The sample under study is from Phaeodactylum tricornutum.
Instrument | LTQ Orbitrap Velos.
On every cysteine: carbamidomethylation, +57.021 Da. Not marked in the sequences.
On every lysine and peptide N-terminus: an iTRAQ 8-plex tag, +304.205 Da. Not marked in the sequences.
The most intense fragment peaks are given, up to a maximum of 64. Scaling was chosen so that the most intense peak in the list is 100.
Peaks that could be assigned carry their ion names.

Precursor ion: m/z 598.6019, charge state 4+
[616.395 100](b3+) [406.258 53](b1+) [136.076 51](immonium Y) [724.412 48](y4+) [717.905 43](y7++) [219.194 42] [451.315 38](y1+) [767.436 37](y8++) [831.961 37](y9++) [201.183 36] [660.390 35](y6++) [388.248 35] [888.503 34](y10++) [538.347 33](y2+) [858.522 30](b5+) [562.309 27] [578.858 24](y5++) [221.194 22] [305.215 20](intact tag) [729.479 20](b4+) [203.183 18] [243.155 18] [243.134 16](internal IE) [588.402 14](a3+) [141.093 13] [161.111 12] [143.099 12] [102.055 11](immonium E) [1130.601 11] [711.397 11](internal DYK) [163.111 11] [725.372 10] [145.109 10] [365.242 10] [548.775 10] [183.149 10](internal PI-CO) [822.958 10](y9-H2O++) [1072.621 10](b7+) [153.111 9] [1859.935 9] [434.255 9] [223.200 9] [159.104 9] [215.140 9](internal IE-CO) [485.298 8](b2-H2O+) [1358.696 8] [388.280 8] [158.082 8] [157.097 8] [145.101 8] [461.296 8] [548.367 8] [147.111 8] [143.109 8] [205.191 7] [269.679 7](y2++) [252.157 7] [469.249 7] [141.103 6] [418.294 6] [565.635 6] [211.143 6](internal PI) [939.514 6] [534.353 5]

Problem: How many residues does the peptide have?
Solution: Residue count: 13.

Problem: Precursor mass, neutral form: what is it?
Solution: The calculation (m/z − 1.00728) × 4 returns 2390.378 Da.

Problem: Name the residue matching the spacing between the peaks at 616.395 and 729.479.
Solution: Spacing 113.084 -> leucine or isoleucine (L/I), residue mass 113.084.

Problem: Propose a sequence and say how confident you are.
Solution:
1. TPIIEVDYKGESK - confident, 99%

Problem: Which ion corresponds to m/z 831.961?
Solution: The signal at m/z 831.961 corresponds to y9++, namely the last 9 residues (EVDYKGESK), charge 2+.